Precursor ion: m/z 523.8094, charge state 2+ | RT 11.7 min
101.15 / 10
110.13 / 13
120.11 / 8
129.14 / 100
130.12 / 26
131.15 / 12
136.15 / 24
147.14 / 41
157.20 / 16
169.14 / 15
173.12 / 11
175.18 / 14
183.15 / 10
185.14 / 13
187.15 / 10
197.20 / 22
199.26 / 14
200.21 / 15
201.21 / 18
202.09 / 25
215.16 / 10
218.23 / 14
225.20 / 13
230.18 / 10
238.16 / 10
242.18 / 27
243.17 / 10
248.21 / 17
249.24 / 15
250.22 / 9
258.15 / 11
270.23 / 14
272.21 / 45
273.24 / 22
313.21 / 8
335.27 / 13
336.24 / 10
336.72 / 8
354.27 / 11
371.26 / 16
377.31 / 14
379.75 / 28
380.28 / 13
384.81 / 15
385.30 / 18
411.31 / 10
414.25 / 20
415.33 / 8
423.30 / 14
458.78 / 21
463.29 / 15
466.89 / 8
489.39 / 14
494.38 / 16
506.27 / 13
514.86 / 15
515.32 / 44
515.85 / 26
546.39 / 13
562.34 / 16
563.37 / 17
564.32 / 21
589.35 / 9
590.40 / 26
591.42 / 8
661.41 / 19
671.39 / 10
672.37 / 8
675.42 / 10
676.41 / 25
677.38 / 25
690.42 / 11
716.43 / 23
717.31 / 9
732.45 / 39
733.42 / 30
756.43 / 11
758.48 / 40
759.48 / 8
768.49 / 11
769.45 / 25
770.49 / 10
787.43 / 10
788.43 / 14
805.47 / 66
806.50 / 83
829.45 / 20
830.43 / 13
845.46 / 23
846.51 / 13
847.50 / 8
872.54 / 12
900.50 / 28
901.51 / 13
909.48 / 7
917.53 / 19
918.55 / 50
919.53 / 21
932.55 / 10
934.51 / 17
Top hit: KIELSVTEK
How sure: 99%
Other possibilities: -
Mods: none
Elemental formula: C46H83N11O16
Calculated monoisotopic mass: 1045.6019 Da
Precursor mass error: +2.2 ppm
Share of listed intensity explained: 26%
Bonds covered: 6 of 8
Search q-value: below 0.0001
Protein: HTH hxlR-type domain-containing protein (Nmar_0983, A9A3E7)
Measured neutral mass: 1045.604 Da
Peak labels: 101.15 is a1, 129.14 is y1-H2O, 147.14 is y1, 225.20 is b2-NH3, 242.18 is b2, 258.15 is y2-H2O, 354.27 is b3-NH3, 371.26 is b3, 377.31 is y3, 514.86 is p-H2O²⁺, 563.37 is y5, 676.41 is y6, 787.43 is y7-H2O, 788.43 is y7-NH3, 805.47 is y7, 900.50 is b8, 918.55 is y8, 919.53 is y8 isotope

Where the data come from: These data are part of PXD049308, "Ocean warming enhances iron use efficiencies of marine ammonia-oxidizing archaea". Species: Nitrosopumilus maritimus SCM1. Sample conditions: strain: SCM1; material: whole cells; medium: trace metal clean medium with 1 mM ammonia. Digested with trypsin. Acquisition instrument: Orbitrap Fusion. Fragments were measured at unit resolution, so match them within 0.5 m/z.